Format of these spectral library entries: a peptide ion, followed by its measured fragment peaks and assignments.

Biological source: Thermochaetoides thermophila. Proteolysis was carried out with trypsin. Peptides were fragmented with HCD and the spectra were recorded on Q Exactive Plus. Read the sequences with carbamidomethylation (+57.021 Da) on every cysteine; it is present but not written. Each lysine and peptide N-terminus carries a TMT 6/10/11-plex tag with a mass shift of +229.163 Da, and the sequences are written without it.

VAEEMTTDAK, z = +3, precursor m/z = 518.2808
890.448  60 <b6>
872.437  105 <b6-H2O>
862.451  21 <a6>
846.420  27
789.400  379 <b5>
764.433  99 <y5>
761.405  61 <a5>
728.413  88
697.360  43
663.386  269 <y4>
658.359  999 <b4>
657.855  69
657.357  43
648.849  61
645.378  21 <y4-H2O>
643.858  41
643.331  58
640.350  40 <b4-H2O>
639.849  34
635.842  20
630.365  110 <a4>
607.330  56
562.338  466 <y3>
561.336  21
544.328  27 <y3-H2O>
542.283  82
529.316  278 <b3>
528.336  64
506.273  32
501.320  24 <a3>
500.338  20
492.778  37
487.245  36
486.334  27
478.241  29
473.248  21
464.243  19
460.303  24
447.311  509 <y2>
446.309  27
445.727  31
436.722  29
429.265  72
411.243  107
400.275  75 <b2>
376.274  289 <y1>
364.709  61
351.702  18
329.238  66 <b1>
301.243  23 <a1>
248.180  40
233.095  21 <int. MT>
230.170  122 <intact tag>
217.081  48 <int. TD>
215.084  28 <int. MT-H2O>
205.100  19 <int. MT-CO>
203.102  25 <int. TT>
189.087  21 <int. TD-CO>
185.092  53 <int. TT-H2O>
175.107  23 <int. TT-CO>
173.471  23
157.097  28
120.080  76
104.053  63 <imm. M>
Chance of being right: 99%

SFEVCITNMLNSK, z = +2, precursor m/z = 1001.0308
1538.771  55
1424.706  67 <b10>
1408.748  111 <y10>
1311.632  164 <b9>
1309.680  267 <y9>
1292.654  48 <y9-NH3>
1283.639  25 <a9>
1180.586  197 <b8>
1162.569  48 <b8-H2O>
1152.587  37 <a8>
1149.649  169 <y8>
1066.544  199 <b7>
1048.532  50 <b7-H2O>
1036.564  473 <y7>
1022.524  36
1019.542  46 <y7-NH3>
1018.559  25 <y7-H2O>
992.521  584 <prec-NH3^2+>
992.026  238 <prec-H2O^2+>
983.514  58
979.021  65
978.022  27
965.496  300 <b6>
937.504  100 <a6>
935.517  279 <y6>
918.490  51 <y6-NH3>
914.514  28
874.485  70
852.411  588 <b5>
824.417  186 <a5>
821.475  227 <y5>
761.403  101
692.381  523 <b4>
690.434  349 <y4>
664.387  134 <a4>
593.312  999 <b3>
592.312  28
577.350  496 <y3>
565.318  230 <a3>
560.323  44 <y3-NH3>
464.270  236 <b2>
463.307  358 <y2>
446.261  31 <b2-H2O>
445.297  26 <y2-H2O>
436.275  120 <a2>
376.275  298 <y1>
330.270  24
317.201  355 <b1>
313.243  25
289.207  98 <a1>
248.180  25
230.170  915 <intact tag>
229.166  28
188.159  47
186.152  32
175.156  56
173.468  93
173.149  48
111.341  31
111.336  59
111.285  50
111.280  93
111.230  44
111.225  83
Chance of being right: 99%

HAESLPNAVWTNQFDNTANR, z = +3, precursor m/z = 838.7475
1522.762  54
1520.749  55
1465.680  41 <y12>
1366.612  345 <y11>
1349.590  94 <y11-NH3>
1348.603  34 <y11-H2O>
1319.673  69
1206.588  301
1203.645  51
1180.532  395 <y10>
1163.505  85 <y10-NH3>
1148.625  280 <b9>
1131.602  37 <b9-NH3>
1120.629  47 <a9>
1079.484  297 <y9>
1062.458  76 <y9-NH3>
1049.556  254 <b8>
1021.562  59 <a8>
985.539  141
978.520  111 <b7>
965.442  145 <y8>
948.418  56 <y8-NH3>
830.929  103
830.435  87
817.430  51
767.424  999 <b5>
766.419  53
749.413  210 <b5-H2O>
739.429  141 <a5>
693.346  213
690.315  177 <y6>
667.856  43 <b10^2+>
654.340  284 <b4>
645.860  33
636.329  76 <b4-H2O>
575.287  232 <y5>
574.816  40 <b9^2+>
567.308  122 <b3>
525.281  508 <b8^2+>
489.763  323 <b7^2+>
472.295  149
461.246  61 <y4>
444.300  46
438.265  42 <b2>
432.741  70 <b6^2+>
384.215  56 <b5^2+>
382.207  38 <int. PNAV>
375.210  67 <b5-H2O^2+>
370.217  35
367.228  69 <b1>
360.198  54 <y3>
359.212  162
337.186  40
327.673  54 <b4^2+>
318.668  50 <b4-H2O^2+>
289.161  47 <y2>
283.139  284 <int. PNA>
248.180  39
230.170  91 <intact tag>
212.103  242 <int. PN>
184.108  47 <int. PN-CO>
175.119  105 <y1>
173.464  63
159.091  232 <imm. W>
Chance of being right: 99%

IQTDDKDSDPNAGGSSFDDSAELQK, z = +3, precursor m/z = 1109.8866
1852.872  69
1851.897  69 <y16>
1587.249  91
1585.755  44
1577.243  40
1513.723  29
1493.682  25
1485.178  36
1476.752  120 <b9>
1429.670  30
1413.142  26
1368.679  53 <y10>
1356.113  28 <b22^2+>
1322.636  64
1321.634  57
1319.631  49
1281.651  39 <y9>
1264.120  78
1247.583  33
1213.058  115 <b19^2+ isotope>
1212.558  54 <b19^2+>
1155.043  60 <b18^2+>
1134.592  61
1104.213  155 <prec-NH3^3+>
1103.872  26 <prec-H2O^3+>
1098.201  30
1023.994  29 <b16^2+>
1019.551  88 <y7>
1014.995  33 <b16-H2O^2+>
980.988  46
971.978  27 <b15-NH3^2+>
936.969  64 <b14^2+>
926.443  33 <y16^2+>
908.951  73 <b13^2+ isotope>
908.451  46 <b13^2+>
904.527  162 <y6>
879.946  61 <b12^2+>
865.953  32
844.429  103 <b11^2+>
817.495  37 <y5>
802.414  129 <b5>
790.376  24
787.412  34 <b10^2+>
746.461  63 <y4>
738.881  999 <b9^2+>
738.383  37
730.375  54
729.875  25 <b9-H2O^2+>
702.888  29
687.386  118 <b4>
681.869  34
675.348  39 <int. DKDS>
637.851  223 <b7^2+>
617.417  103 <y3>
504.333  110 <y2>
471.311  44 <b2>
376.274  167 <y1>
343.253  99 <b1>
315.258  57 <a1>
230.169  254 <intact tag>
173.469  185
123.394  27
123.362  26
123.357  36
Chance of being right: 99%

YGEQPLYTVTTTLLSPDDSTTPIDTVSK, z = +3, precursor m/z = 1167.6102
1932.097  40
1691.845  43 <y14>
1604.815  99 <y13>
1436.783  52
1382.714  30
1352.257  48
1343.641  63
1280.666  70 <b9>
1277.705  37 <y10>
1265.718  27
1190.674  40 <y9>
1184.856  23
1182.611  25
1181.593  84 <b8>
1163.591  49 <b8-H2O>
1159.623  999
1159.126  79
1150.617  74
1089.637  46 <y8>
1080.557  90 <b7>
1040.573  54
1039.572  46
1028.561  33
988.584  284 <y7>
981.512  39
981.013  26
929.493  37
917.488  111 <b6>
893.529  26
882.458  52
802.914  27 <y13^2+>
783.400  71
778.450  57 <y5>
774.399  57
732.882  31
707.353  143 <b4>
691.363  89
663.422  95 <y4>
640.841  27
631.834  180
591.305  87
582.299  94
579.297  30 <b3>
562.376  23 <y3>
540.781  44
514.782  26
463.305  74 <y2>
459.248  68
457.242  26
445.253  27
402.707  61
376.274  72 <y1>
328.113  24 <int. PDD>
268.128  26
248.180  41
243.026  30
230.170  85 <intact tag>
204.086  43
185.091  26
175.118  29
173.467  349
168.065  26
138.054  26
136.075  48 <imm. Y>
Chance of being right: 99%